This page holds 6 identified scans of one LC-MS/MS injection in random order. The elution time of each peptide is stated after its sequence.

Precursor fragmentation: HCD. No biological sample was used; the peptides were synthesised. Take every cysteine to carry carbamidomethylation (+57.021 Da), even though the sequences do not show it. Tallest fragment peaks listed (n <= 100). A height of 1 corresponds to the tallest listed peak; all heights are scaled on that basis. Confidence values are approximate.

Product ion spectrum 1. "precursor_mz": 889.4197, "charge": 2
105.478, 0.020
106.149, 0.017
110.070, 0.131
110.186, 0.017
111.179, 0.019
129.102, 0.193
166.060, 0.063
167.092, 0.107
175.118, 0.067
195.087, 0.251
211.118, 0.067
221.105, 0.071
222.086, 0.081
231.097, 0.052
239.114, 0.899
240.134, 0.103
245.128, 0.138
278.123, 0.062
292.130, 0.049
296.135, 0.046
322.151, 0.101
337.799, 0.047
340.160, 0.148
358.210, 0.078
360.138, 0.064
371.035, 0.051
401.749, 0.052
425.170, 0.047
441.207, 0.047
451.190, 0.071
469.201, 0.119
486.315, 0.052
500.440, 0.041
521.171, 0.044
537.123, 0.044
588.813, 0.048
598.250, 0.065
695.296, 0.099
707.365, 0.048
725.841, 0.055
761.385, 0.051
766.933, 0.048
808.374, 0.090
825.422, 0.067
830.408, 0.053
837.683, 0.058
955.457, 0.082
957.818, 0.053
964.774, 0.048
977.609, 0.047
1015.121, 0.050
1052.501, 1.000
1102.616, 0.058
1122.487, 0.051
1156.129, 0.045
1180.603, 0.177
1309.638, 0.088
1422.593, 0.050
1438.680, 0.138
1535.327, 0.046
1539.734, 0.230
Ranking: {"THTEEKPFICTVCR": "99%"}
Annotation: y8 = 1052.501 | b2 = 239.114 | y12 = 1539.734 | y9 = 1180.603 | b3 = 340.160 | int. PF = 245.128 | y11 = 1438.680 | immonium H = 110.070 | b4 = 469.201 | b3-H2O = 322.151 | y5 = 695.296 | y6 = 808.374 | y10 = 1309.638 | y7 = 955.457 | int. PFI = 358.210 | b4-H2O = 451.190 | b2-H2O = 221.105 | a2 = 211.118 | y1 = 175.118 | b5 = 598.250 | int. TEE = 360.138 | int. TE = 231.097 | a4 = 441.207
Retention time: 25.0 min

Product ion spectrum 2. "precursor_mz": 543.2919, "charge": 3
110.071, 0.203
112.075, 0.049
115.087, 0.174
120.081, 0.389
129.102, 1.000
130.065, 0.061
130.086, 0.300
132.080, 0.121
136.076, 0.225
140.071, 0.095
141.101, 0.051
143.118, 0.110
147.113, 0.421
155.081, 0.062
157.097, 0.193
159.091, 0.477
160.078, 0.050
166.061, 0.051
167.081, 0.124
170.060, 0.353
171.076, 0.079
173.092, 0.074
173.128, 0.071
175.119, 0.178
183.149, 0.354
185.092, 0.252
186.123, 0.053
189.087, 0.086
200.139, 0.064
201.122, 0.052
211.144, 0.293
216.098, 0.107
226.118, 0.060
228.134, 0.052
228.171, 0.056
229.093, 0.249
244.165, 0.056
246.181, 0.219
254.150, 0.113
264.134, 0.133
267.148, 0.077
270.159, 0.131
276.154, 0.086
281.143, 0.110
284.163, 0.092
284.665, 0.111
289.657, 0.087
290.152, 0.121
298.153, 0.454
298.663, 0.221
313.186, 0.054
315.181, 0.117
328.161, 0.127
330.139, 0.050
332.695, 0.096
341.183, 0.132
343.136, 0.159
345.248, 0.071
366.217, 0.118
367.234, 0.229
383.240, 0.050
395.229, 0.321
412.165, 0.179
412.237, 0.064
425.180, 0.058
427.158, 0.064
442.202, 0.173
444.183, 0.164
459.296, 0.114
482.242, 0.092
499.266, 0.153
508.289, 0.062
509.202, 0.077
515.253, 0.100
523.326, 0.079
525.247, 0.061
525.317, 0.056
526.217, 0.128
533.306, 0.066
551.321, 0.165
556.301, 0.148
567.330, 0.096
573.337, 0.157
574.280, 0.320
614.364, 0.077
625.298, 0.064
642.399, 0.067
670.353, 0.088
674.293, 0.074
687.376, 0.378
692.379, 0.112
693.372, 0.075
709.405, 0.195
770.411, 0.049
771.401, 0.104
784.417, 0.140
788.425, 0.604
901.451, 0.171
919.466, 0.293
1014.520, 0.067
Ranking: {"WKPSPLMTNNNVVK": "99%"}
Annotation: y1-H2O = 129.102 | y7 = 788.425 | immonium W = 159.091 | b2-NH3 = 298.153 | y1 = 147.113 | y6 = 687.376 | int. PSPL = 395.229 | y1-NH3 = 130.086 | y8 = 919.466 | b5++ = 298.663 | y2 = 246.181 | b6 = 709.405 | int. NNNV = 442.202 | y8-H2O = 901.451 | int. TNNN = 444.183 | int. NNN = 343.136 | y5 = 573.337 | b4 = 499.266 | y5-NH3 = 556.301 | int. NNV = 328.161 | b5-NH3++ = 290.152 | b2 = 315.181 | y4 = 459.296 | b6-NH3 = 692.379 | y7-NH3 = 771.401 | b4-NH3 = 482.242 | y6-NH3 = 670.353 | b5-H2O++ = 289.657 | y3++ = 173.128 | y3 = 345.248 | b3 = 412.237 | y2-H2O = 228.171 | int. KPS = 313.186 | int. TNN = 330.139 | y7-H2O = 770.411
Retention time: 32.1 min

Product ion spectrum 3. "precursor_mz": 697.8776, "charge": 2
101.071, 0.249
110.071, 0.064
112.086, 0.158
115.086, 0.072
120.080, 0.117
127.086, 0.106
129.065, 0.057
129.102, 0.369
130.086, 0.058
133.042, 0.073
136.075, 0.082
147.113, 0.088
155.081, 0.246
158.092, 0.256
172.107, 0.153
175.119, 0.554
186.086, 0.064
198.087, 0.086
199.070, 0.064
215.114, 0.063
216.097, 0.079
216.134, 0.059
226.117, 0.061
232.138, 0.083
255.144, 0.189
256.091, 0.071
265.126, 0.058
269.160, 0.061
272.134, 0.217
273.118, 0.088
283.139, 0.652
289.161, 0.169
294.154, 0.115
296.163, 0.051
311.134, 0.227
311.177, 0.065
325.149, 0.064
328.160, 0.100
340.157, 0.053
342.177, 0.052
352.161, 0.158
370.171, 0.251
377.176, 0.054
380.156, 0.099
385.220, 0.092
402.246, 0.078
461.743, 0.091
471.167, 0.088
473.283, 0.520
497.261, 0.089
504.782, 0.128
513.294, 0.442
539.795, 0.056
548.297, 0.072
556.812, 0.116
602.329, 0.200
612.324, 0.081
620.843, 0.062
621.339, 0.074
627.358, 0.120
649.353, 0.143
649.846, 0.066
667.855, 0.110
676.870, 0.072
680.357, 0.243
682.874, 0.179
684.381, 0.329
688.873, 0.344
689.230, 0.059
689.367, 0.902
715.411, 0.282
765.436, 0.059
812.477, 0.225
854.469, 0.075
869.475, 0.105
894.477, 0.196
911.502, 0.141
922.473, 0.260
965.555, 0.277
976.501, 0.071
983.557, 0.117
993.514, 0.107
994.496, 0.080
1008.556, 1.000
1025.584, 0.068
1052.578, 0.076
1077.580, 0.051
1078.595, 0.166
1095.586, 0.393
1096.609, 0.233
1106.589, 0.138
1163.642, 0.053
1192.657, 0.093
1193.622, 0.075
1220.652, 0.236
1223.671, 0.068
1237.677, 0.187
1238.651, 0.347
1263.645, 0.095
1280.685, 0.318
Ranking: {"PGQSPGRLEALGGR": "99%"}
Annotation: y10-NH3 = 1008.556 | prec-NH3++ = 689.367 | b3 = 283.139 | y1 = 175.119 | y5 = 473.283 | y10++ = 513.294 | y11-NH3 = 1095.586 | prec-H2O++ = 688.873 | y13-NH3 = 1280.685 | y7 = 715.411 | b9 = 922.473 | y1-NH3 = 158.092 | b4 = 370.171 | immonium Q = 101.071 | b2 = 155.081 | b7 = 680.357 | b13 = 1220.652 | y3-NH3 = 272.134 | y6 = 602.329 | a9 = 894.477 | a3 = 255.144 | y3 = 289.161 | a11 = 1078.595 | immonium R-NH3 = 112.086 | b4-H2O = 352.161 | y13++ = 649.353 | y9-NH3 = 911.502 | b11 = 1106.589 | y10-NH3++ = 504.782 | y11++ = 556.812 | b10 = 993.514 | a2 = 127.086 | y4-NH3 = 385.220 | b9++ = 461.743 | b10++ = 497.261 | int. GQS = 273.118 | int. QS-H2O = 198.087 | y2 = 232.138 | y12-NH3++ = 612.324 | int. QS = 216.097 | y4 = 402.246 | y8-NH3 = 854.469 | y12++ M+1 = 621.339 | y11-NH3++ = 548.297 | b10-NH3 = 976.501 | y10 = 1025.584 | y12-NH3 = 1223.671 | int. GQ = 186.086 | y2-NH3 = 215.114 | y12++ = 620.843 | b3-H2O = 265.126 | a4 = 342.177
Retention time: 23.9 min

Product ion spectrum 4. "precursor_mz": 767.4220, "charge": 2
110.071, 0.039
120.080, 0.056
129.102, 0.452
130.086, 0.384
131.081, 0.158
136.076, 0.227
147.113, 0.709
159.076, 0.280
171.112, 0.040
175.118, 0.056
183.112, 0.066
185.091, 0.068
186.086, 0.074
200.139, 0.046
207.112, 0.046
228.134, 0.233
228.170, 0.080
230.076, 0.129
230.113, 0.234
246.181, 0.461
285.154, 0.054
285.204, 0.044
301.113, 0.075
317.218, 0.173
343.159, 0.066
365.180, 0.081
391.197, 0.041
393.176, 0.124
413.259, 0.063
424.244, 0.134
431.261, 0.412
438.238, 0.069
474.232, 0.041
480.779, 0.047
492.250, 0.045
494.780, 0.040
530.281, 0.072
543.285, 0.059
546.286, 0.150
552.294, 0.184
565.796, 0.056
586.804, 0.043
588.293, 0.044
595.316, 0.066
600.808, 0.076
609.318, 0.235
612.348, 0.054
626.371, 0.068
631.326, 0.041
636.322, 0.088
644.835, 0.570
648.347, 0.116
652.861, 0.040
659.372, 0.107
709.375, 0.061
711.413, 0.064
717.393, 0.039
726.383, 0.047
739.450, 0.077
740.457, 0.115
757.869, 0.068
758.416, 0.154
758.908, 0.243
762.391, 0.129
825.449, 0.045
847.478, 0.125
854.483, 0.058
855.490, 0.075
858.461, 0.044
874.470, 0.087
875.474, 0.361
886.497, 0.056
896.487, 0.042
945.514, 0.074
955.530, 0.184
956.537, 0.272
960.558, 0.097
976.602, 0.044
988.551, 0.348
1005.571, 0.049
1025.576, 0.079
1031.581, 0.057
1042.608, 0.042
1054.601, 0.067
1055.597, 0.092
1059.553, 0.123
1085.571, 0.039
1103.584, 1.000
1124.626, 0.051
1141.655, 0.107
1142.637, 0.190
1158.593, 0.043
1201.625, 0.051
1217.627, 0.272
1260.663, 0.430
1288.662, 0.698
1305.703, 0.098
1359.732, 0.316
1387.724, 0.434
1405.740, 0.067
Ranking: {"SAAYVRNILDNAVK": "99%"}
Annotation: b10 = 1103.584 | y1 = 147.113 | b12 = 1288.662 | b12++ = 644.835 | y2 = 246.181 | y1-H2O = 129.102 | b13 = 1387.724 | a12 = 1260.663 | y4 = 431.261 | y1-NH3 = 130.086 | b8 = 875.474 | b9 = 988.551 | a13 = 1359.732 | b2 = 159.076 | b11 = 1217.627 | prec-NH3++ = 758.908 | b11++ = 609.318 | b3 = 230.113 | int. NI = 228.134 | immonium Y = 136.076 | b10++ = 552.294 | y3 = 317.218 | a2 = 131.081 | prec-H2O++ = 758.416 | y5 = 546.286 | int. DN = 230.076 | b7 = 762.391 | a8 = 847.478 | b4 = 393.176 | b6 = 648.347 | y10 = 1141.655 | y6 = 659.372 | a9 = 960.558 | b12-NH3++ = 636.322 | a4 = 365.180 | y2-H2O = 228.170 | y9-NH3 = 1025.576 | b11-NH3++ = 600.808 | int. DNA = 301.113 | int. NA = 186.086 | b8++ = 438.238 | int. LDN = 343.159 | b10-H2O++ = 543.285 | y8 = 886.497 | int. NAV = 285.154 | int. NI-CO = 200.139 | b5 = 492.250 | y9 = 1042.608 | b5-H2O = 474.232 | b6-NH3 = 631.326 | int. AV = 171.112 | b9++ = 494.780 | y11++ = 652.861 | b10-H2O = 1085.571
Retention time: 37.6 min

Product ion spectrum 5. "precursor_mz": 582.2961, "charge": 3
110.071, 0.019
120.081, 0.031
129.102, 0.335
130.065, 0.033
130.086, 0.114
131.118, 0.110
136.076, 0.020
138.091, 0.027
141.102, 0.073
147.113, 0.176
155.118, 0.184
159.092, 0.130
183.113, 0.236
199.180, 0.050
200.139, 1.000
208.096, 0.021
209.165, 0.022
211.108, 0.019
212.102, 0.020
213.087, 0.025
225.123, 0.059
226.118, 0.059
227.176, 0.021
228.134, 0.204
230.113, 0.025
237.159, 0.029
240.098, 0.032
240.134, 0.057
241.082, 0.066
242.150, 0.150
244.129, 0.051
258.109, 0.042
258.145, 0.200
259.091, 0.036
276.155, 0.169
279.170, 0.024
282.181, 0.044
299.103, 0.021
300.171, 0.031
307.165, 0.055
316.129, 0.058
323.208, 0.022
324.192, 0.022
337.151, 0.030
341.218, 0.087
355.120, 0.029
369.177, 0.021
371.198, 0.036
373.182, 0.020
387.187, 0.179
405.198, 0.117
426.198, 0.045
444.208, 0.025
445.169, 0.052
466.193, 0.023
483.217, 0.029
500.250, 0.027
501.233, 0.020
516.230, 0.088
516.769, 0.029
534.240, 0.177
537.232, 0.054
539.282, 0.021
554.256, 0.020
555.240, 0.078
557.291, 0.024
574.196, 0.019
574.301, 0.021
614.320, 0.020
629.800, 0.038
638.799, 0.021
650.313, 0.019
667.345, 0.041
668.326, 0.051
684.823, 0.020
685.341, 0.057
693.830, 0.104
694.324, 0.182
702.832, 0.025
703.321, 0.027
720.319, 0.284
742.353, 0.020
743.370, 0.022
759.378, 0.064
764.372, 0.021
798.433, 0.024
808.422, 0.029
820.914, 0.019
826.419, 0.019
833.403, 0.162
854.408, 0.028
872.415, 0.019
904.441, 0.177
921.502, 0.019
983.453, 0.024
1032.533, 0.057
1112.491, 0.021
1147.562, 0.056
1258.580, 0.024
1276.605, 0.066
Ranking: {"NLLQEDKALWEEEK": "99%"}
Annotation: a2 = 200.139 | y1-H2O = 129.102 | y5 = 720.319 | b2 = 228.134 | y2-H2O = 258.145 | y11-NH3++ = 694.324 | y3-H2O = 387.187 | y4 = 534.240 | y7 = 904.441 | y1 = 147.113 | y2 = 276.155 | y6 = 833.403 | int. LQ = 242.150 | immonium W = 159.092 | y3 = 405.198 | y1-NH3 = 130.086 | y11-H2O++ = 693.830 | y4-H2O = 516.230 | b3 = 341.218 | y10 = 1276.605 | int. EE-H2O = 241.082 | y12++ = 759.378 | int. WE = 316.129 | y8 = 1032.533 | y9 = 1147.562 | int. WEE = 445.169 | int. DK = 244.129 | int. LL-CO = 199.180 | int. QE = 258.109 | y10-H2O++ = 629.800 | int. EE = 259.091 | int. QE-H2O = 240.098 | int. LW = 300.171 | y8++ = 516.769 | int. ALWE = 500.250 | int. QE-CO = 230.113 | y11++ = 702.832 | y7-NH3++ = 444.208 | b3-H2O = 323.208 | b3-NH3 = 324.192 | int. LL = 227.176 | y10++ = 638.799 | int. QEDK = 501.233 | b2-NH3 = 211.108
Retention time: 38.3 min

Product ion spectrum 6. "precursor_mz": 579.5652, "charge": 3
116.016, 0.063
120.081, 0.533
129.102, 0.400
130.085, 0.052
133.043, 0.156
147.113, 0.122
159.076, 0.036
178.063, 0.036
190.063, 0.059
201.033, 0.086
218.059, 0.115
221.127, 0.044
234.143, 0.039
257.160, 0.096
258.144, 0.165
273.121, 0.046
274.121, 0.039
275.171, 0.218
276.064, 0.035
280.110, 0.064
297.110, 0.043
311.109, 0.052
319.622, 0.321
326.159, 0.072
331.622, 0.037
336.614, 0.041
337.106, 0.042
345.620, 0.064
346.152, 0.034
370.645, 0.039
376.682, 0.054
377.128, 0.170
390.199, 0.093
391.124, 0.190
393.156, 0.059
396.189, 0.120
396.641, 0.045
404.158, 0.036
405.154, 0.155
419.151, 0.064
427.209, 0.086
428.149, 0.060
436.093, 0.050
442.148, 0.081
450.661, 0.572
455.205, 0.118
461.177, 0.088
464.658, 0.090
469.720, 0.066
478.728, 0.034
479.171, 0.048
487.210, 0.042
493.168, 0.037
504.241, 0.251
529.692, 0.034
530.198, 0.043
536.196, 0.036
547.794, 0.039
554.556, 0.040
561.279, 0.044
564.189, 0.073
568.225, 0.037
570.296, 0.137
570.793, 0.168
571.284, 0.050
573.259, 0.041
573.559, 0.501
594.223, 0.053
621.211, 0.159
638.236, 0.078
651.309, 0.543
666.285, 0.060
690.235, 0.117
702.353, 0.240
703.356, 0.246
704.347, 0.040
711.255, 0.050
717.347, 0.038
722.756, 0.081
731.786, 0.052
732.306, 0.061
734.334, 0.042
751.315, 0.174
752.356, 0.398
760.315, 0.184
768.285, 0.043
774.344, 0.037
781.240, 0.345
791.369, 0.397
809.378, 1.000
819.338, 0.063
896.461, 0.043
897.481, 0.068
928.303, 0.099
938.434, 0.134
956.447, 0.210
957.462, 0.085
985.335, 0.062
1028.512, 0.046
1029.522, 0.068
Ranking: {"GCKDCCFGTFNDQK": "99%"}
Annotation: y7 = 809.378 | y5 = 651.309 | immonium F = 120.081 | prec-H2O+++ = 573.559 | y1-H2O = 129.102 | y6 = 752.356 | y7-H2O = 791.369 | b6 = 781.240 | y4 = 504.241 | y2 = 275.171 | y8 = 956.447 | b6++ = 391.124 | y12++ = 760.315 | y12-H2O++ = 751.315 | y2-NH3 = 258.144 | b5 = 621.211 | immonium C(cam) = 133.043 | y8-H2O = 938.434 | y1 = 147.113 | y7-H2O++ = 396.189 | b2 = 218.059 | b7 = 928.303 | y2-H2O = 257.160 | y3 = 390.199 | b7++ = 464.658 | b4 = 461.177 | b12-H2O++ = 722.756 | int. CKDC = 564.189 | y5++ = 326.159 | y8-H2O++ = 469.720 | b8 = 985.335 | a2 = 190.063 | y6++ = 376.682 | b5++ = 311.109 | y1-NH3 = 130.085 | int. DCC = 436.093 | y4-NH3 = 487.210 | b8++ = 493.168 | int. CKD = 404.158 | int. GT = 159.076 | int. DC = 276.064 | b3 = 346.152 | y8++ = 478.728
Retention time: 23.9 min